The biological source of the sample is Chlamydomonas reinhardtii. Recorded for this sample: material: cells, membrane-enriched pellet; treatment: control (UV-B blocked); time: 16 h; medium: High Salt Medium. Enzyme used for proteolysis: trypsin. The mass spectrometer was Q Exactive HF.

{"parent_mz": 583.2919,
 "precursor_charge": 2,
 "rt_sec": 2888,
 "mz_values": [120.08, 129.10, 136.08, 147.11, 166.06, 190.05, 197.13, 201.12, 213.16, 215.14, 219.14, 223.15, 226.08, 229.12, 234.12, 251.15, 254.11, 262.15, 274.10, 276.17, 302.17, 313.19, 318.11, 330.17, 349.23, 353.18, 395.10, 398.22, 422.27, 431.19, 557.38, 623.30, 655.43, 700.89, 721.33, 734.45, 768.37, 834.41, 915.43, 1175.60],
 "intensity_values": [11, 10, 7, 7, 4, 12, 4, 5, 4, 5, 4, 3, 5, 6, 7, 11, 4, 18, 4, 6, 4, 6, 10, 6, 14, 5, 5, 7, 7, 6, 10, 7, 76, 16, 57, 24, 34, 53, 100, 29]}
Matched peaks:
262.15  y2 +SR
768.37  y6
915.43  y7 +F
251.15  b2 +LH
398.22  b3 +F
223.15  a2
120.08  F immonium
Shortlist:
1. LHFFFPDSR (probable)
Mods: none | Calculated mass: 1164.5716 Da | Precursor mass error: -2.0 ppm | Explained intensity: 30% | Bonds covered: 3 of 8 | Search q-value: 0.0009 | Organism: Chlamydomonas reinhardtii | Observed mass: 1164.569 Da